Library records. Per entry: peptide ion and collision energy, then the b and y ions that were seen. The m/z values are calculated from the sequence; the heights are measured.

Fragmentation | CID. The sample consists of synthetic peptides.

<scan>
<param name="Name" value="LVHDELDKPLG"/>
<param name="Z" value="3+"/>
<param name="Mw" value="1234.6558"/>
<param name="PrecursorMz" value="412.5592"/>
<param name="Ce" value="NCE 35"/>
<mz_values>213.160 233.126 265.153 286.176 297.648 321.695 350.219 354.190 386.216 465.246 475.751 512.259 524.277 529.298 561.793 580.819 594.288 642.382 707.372 771.425 822.399</mz_values>
<intensity_values>4 10 5 12 14 17 5 30 2 12 4 28 14 100 58 47 37 12 7 2 4</intensity_values>
<annotation>"b2" "b4^2" "y5^2" "y3" "b5^2" "y6^2" "b3" "b6^2" "y7^2" "b4" "b8^2" "y9^2" "b9^2" "y5" "y10^2" "b10^2" "b5" "y6" "b6" "y7" "b7"</annotation>
</scan>

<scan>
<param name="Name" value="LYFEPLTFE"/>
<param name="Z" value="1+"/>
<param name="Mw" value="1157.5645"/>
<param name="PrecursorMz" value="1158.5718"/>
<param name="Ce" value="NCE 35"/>
<mz_values>396.177 553.266 606.313 650.318 735.356 763.403 864.450 882.424 1011.519</mz_values>
<intensity_values>2 4 78 2 19 19 39 13 100</intensity_values>
<annotation>"y3" "b4" "y5" "b5" "y6" "b6" "b7" "y7" "b8"</annotation>
</scan>

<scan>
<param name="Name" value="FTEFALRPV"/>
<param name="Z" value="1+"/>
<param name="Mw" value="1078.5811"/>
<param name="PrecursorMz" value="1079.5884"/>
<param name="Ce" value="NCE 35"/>
<mz_values>378.166 484.324 525.234 555.361 596.271 702.430 709.356 831.472 865.457 932.520 962.509</mz_values>
<intensity_values>5 2 3 3 5 63 5 5 100 2 10</intensity_values>
<annotation>"b3" "y4" "b4" "y5" "b5" "y6" "b6" "y7" "b7" "y8" "b8"</annotation>
</scan>

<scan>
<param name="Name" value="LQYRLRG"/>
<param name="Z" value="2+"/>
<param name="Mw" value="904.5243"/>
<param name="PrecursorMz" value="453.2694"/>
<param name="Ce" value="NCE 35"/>
<mz_values>232.140 242.150 251.166 332.698 337.703 345.224 396.727 405.213 415.753 501.326 561.314 664.389 674.398</mz_values>
<intensity_values>11 67 3 31 6 42 50 11 100 6 25 19 8</intensity_values>
<annotation>"y2" "b2" "y4^2" "y5^2" "b5^2" "y3" "y6^2" "b3" "b6^2" "y4" "b4" "y5" "b5"</annotation>
</scan>

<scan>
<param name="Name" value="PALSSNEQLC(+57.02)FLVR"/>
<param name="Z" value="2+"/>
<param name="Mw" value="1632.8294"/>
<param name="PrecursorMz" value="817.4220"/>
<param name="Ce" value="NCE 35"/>
<mz_values>274.187 282.181 369.213 387.271 456.245 468.260 534.340 570.288 633.319 676.835 694.370 699.331 733.377 768.896 807.455 827.389 935.513 940.473 1064.556 1100.504 1178.599 1247.573 1265.631 1352.663 1360.657 1459.725 1465.747 1536.784</mz_values>
<intensity_values>10 14 10 23 5 1 51 8 4 6 100 20 41 6 71 8 88 22 57 14 55 16 60 78 12 22 20 2</intensity_values>
<annotation>"y2" "b3" "b4" "y3" "b5" "y7^2" "y4" "b6" "y10^2" "y11^2" "y5" "b7" "y12^2" "y13^2" "y6" "b8" "y7" "b9" "y8" "b10" "y9" "b11" "y10" "y11" "b12" "b13" "y12" "y13"</annotation>
</scan>